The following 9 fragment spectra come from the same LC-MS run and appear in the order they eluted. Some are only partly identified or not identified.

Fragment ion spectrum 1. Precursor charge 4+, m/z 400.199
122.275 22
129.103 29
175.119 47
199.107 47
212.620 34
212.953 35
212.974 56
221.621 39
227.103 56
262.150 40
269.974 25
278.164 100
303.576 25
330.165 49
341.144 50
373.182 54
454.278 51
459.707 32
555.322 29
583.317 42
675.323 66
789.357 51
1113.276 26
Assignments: y1 +R at 175.119; y2 +S at 262.150; y5 +PYH(+15.99) at 675.323; y6 +N at 789.357; y7^2 +E at 459.707; b3 +TDR at 373.182; b5 +PL at 583.317; a5 at 555.322; int. PEN at 341.144
Putative IDs: {"TDRPLPENPYH(+15.99)SR": 0.45, "TDRPLPENP(+15.99)YHSR": 0.30, "another sequence or form": 0.25}
The doubt is over which residue is modified.

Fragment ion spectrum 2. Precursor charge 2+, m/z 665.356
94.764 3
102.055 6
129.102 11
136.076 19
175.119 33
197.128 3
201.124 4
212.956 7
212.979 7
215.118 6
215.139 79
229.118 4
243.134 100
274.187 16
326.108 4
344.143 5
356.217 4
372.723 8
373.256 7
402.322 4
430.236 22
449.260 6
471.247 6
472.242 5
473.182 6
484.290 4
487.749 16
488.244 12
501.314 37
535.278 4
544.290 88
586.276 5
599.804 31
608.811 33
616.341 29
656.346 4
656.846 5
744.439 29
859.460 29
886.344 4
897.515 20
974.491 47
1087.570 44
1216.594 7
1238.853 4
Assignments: y1 +R at 175.119; y2 +V at 274.187; y3 +V at 373.256; y4 +Q at 501.314; y5 +D at 616.341; y6 +K at 744.439; y6^2 at 372.723; y7 +D at 859.460; y7^2 at 430.236; y8 +D at 974.491; y8^2 at 487.749; y9 +L at 1087.570; y9^2 at 544.290; y10^2 +E at 608.811; b2 +IE at 243.134; b3 +L at 356.217; b4 +D at 471.247; b5 +D at 586.276; y4-NH3 at 484.290; y10-H2O^2 at 599.804; a2 at 215.139; precursor-H2O^2 at 656.346; precursor-NH3^2 at 656.846; int. LD-CO at 201.124; int. LD at 229.118; int. LDD at 344.143; int. LDDK at 472.242; Imm-E at 102.055
Putative IDs: {"IELDDKDQVVR": 0.99}

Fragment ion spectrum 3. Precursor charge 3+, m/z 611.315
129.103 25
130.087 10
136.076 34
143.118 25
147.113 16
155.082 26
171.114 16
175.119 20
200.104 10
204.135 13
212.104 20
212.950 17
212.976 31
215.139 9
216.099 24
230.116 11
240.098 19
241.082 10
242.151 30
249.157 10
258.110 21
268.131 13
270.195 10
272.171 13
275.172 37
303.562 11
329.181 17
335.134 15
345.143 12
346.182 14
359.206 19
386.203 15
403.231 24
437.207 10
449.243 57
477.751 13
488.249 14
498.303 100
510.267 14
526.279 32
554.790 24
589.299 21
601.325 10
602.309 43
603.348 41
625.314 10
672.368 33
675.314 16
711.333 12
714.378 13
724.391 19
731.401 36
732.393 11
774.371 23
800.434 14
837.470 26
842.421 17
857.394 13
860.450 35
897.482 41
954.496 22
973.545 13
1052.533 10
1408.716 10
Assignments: y1 +K at 147.113; y2 +G at 204.135; y3 +A at 275.172; y4 +Q at 403.231; y6 +SI at 603.348; y7 +Q at 731.401; y8 +E at 860.450; b2 +LQ at 242.151; y1-H2O at 129.103; y1-NH3 at 130.087; y4-NH3 at 386.203; y7-NH3 at 714.378; b6-H2O at 711.333; int. QSI at 329.181; int. EQS at 345.143
Putative IDs: {"LQQEETQLEQSIQAGK isolated at M+2": 0.99}

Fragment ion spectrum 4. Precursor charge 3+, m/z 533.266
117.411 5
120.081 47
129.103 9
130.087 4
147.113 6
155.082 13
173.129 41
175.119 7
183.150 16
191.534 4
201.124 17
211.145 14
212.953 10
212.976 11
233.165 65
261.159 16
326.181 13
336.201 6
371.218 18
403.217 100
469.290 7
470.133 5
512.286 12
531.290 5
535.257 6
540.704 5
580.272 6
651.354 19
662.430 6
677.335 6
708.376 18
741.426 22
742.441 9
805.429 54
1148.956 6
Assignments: none made
Putative IDs: unknown

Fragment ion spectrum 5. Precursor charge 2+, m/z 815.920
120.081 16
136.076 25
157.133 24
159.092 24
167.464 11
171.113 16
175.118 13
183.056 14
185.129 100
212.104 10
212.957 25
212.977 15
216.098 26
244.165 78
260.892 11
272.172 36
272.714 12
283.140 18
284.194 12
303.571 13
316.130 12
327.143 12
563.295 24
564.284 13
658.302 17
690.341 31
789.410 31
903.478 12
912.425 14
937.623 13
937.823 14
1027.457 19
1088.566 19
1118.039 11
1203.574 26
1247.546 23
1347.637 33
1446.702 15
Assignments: y2 +PK at 244.165; y5 +IW(+31.99)D at 690.341; y6 +V at 789.410; y9 +ADI at 1088.566; y10 +D at 1203.574; y12 +GS at 1347.637; y13 +V at 1446.702; b2 +IA at 185.129; b3 +V at 284.194; a2 at 157.133; int. AV at 171.113; Imm-W at 159.092
Putative IDs: {"IAVGSDADIVIW(+31.99)DPK": 0.85, "another sequence or form": 0.15}

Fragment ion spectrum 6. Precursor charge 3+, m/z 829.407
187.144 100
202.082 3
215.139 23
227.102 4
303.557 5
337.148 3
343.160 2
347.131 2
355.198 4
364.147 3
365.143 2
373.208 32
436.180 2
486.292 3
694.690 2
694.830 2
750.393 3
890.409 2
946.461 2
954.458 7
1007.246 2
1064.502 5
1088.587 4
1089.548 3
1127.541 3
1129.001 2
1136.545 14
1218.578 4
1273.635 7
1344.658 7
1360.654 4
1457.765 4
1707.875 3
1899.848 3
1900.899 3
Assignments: y3 +PEK at 373.208; y4 +L at 486.292; y6 +YT at 750.393; y10 at 1218.578; y12 +AA at 1360.654; y15 +YAL at 1707.875; y17^2 +AE at 954.458; y19^2 +GY at 1064.502; y21^2 +SG at 1136.545; b2 +TI at 215.139; b18 at 1899.848; y3-H2O at 355.198; y21-H2O^2 at 1127.541; a2 at 187.144; int. PE at 227.102; int. YAE at 364.147; int. SGGY at 365.143
Putative IDs: {"TISGGYAEYALAADH(+15.99)TVYTLPEK": 0.25, "another sequence or form": 0.75}

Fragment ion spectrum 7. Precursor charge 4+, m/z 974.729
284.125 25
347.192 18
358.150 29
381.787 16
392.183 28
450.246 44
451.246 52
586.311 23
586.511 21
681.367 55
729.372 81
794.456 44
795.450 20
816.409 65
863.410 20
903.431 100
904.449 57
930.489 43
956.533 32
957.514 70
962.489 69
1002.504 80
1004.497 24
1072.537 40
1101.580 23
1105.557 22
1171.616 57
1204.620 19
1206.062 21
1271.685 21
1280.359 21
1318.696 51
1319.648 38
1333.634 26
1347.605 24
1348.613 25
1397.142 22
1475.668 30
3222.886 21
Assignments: y3 +AEK at 347.192; y7 at 729.372; y8 +S at 816.409; y9 +S at 903.431; y10 +V at 1002.504; y11 +V at 1101.580; b3 +HGY at 358.150; b6 +PLI at 681.367; b7 +I at 794.456; b8 +Y at 957.514; b9 +D at 1072.537; b10 +V at 1171.616; b10^2 at 586.311; b11 +F at 1318.696; b24^2 at 1397.142; int. PDA at 284.125; int. IYD at 392.183
Putative IDs: {"HGYPLIIYDVFPDAC(+71.04)KEFLDAGEQVVSSPADVAEK isolated at M+2": 0.85, "another sequence or form": 0.15}

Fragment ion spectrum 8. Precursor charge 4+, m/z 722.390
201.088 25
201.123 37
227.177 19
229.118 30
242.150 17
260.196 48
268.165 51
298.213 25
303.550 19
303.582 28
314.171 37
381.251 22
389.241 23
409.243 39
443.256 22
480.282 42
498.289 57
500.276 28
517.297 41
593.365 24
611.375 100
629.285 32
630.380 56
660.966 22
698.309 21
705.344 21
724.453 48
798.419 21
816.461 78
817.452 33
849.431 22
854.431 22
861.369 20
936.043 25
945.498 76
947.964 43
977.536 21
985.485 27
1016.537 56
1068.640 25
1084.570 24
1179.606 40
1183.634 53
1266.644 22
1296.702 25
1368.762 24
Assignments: y2 +LK at 260.196; y3 +E at 389.241; y4 +Q at 517.297; y5 +L at 630.380; y6 +W at 816.461; y7 +E at 945.498; y8 +A at 1016.537; y9 +Y at 1179.606; y10 +S at 1266.644; y16^2 at 947.964; b2 +EA at 201.088; b3 +L at 314.171; b5 +LA at 498.289; b6 +L at 611.375; b7 +L at 724.453; y4-NH3 at 500.276; b4-H2O at 409.243; b5-H2O at 480.282; b6-H2O at 593.365; int. LL at 227.177; int. LQ at 242.150; int. LPG at 268.165; int. ALL at 298.213; int. LLPG at 381.251; int. PTSTNQ at 629.285
Putative IDs: {"EALLALLPGLPTSTNQSYAEWLQELK isolated at M+1": 0.99}

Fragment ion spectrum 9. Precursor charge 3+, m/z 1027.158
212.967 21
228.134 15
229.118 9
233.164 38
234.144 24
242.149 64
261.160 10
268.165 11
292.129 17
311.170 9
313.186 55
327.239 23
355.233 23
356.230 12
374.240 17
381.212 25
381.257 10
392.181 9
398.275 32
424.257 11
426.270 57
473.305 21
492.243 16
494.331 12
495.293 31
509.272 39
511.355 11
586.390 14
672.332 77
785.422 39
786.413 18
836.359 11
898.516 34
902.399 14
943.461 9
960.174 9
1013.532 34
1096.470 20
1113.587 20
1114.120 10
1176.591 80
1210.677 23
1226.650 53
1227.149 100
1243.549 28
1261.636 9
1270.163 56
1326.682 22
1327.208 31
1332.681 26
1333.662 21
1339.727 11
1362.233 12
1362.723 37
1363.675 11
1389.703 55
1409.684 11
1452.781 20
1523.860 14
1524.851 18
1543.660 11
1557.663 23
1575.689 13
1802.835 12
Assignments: y2 +SK at 234.144; y3 +F at 381.212; y4 +Q at 509.272; y5 +Y at 672.332; y6 +L at 785.422; y7 +L at 898.516; y8 +D at 1013.532; y9 +Y at 1176.591; y11 +GV at 1332.681; y12 +G at 1389.703; b2 +IF at 261.160; b9 at 1096.470; b10 +F at 1243.549; b14 at 1575.689; y4-NH3 at 492.243; y14-H2O^2 at 786.413; b14-H2O at 1557.663; a2 at 233.164; int. LGG at 228.134; int. YDL at 392.181
Putative IDs: {"IFDDFGTHYFTSGSLGGVYDLLYQFSK isolated at M+2": 0.99}

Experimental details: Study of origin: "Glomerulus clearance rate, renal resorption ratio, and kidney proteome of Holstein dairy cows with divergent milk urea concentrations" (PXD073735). The sample was obtained from Bos taurus. Sample details: strain: German Holstein; material: kidney cortex and medulla; medium: total mixed ration, 15% crude protein. enzyme=trypsin. The experiment used Q Exactive HF as its mass spectrometer.